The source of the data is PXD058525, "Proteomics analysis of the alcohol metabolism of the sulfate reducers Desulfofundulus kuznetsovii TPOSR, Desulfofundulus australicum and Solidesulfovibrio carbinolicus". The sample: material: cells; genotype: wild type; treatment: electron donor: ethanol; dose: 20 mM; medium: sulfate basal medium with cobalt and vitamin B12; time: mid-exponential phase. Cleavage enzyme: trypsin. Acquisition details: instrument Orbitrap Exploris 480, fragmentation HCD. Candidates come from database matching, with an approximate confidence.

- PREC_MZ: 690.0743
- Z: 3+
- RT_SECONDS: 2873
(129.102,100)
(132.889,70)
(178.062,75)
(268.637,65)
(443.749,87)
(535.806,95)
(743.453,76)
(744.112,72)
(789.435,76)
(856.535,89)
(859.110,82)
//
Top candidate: LAHLPADAPLAAALAELALAR
Confidence: 90%
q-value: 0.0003
Source protein: Phosphohydrolase (C3Y92_14415, A0A4P6HQD4)
Order not shown by the fragments: L1-A8, L10-A11, A15-R21
Marked peaks: 443.75 (b9++) | 535.81 (b11++) | 743.45 (y7) | 789.44 (b8) | 856.54 (y8)